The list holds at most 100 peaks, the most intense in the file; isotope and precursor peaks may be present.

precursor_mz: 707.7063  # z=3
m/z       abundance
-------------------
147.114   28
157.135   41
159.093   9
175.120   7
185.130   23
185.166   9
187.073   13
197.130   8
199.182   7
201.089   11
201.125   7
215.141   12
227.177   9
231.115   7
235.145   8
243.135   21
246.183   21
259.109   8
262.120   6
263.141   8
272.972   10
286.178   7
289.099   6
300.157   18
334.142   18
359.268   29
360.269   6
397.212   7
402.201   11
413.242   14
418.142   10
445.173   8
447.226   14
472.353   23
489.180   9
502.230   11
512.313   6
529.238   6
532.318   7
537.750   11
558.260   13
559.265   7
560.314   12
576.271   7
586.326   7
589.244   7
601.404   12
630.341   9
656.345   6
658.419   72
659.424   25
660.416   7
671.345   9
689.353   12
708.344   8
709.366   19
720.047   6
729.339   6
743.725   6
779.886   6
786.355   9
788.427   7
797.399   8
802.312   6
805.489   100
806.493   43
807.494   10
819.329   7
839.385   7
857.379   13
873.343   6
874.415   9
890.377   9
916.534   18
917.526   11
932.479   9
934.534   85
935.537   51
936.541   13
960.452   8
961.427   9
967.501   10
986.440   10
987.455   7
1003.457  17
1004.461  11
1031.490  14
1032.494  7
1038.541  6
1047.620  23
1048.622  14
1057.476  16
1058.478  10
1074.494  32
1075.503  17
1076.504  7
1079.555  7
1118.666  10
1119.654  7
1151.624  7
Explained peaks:
  147.114 y1 +K
  246.183 y2 +V
  359.268 y3 +L
  472.353 y4 +I
  601.404 y5 +E
  658.419 y6 +G
  805.489 y7 +F
  934.534 y8 +E
  1047.620 y9 +I
  1118.666 y10 +A
  185.130 b2 +AI
  286.178 b3 +T
  586.326 b5 +EK[+43.0058]
  874.415 b8 +C[+57.0215]GA
  1003.457 b9 +E
  502.230 b9²⁺
  1074.494 b10 +A
  537.750 b10²⁺
  397.212 b4-H2O
  786.355 b7-NH3
  857.379 b8-NH3
  986.440 b9-NH3
  1057.476 b10-NH3
  529.238 b10-NH3²⁺
  157.135 a2
  187.073 internal GE
  197.130 internal IT-H2O
  199.182 internal IL-CO
  201.089 internal AE
  215.141 internal IT
  227.177 internal IL
  243.135 internal IE
  289.099 internal C[+57.0215]GA
  300.157 internal GEI
  334.142 internal EFG
  402.201 internal TEK[+43.0058]
  413.242 internal GEIL
  418.142 internal C[+57.0215]GAE
  447.226 internal IEFG
  360.269 y3 isotope
  659.424 y6 isotope
  806.493 y7 isotope
  807.494 y7 2nd isotope
  935.537 y8 isotope
  936.541 y8 2nd isotope
  1004.461 b9 isotope
  1048.622 y9 isotope
  1058.478 b10-NH3 isotope
  1075.503 b10 isotope
  1076.504 b10 2nd isotope
Sequences that fit:
#1 AITEK[+43.0058]C[+57.0215]GAEAIEFGEILVK - very likely
Mods: carbamylation on K5 and carbamidomethylation on C6 | Chemical formula: C93H153N23O31S | Backbone bonds with an ion: 14 of 18 | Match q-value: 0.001 | Protein: Putative salivary protein (8037993, Q4PN05) | Location: 161-179 | Neutral mass: 2120.097 Da

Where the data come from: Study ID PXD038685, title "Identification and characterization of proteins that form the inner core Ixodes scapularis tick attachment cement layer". Organisms in this study: Ixodes scapularis and Oryctolagus cuniculus. The study identifies proteins forming the inner core layer of Ixodes scapularis attachment cement, aiming to find targets whose disruption would prevent tick feeding. Cement was isolated by laser-capture microdissection from cryosections of rabbit skin biopsies at sites where adult female ticks had been attached for 6 h or 24 h, and proteins were identified by LC-MS/MS, with unfed tick mouthparts used for comparison. The sample: extract: urea protein extract, trypsin digest. Protein digestion was performed with trypsin. Which instrument? Q Exactive HF.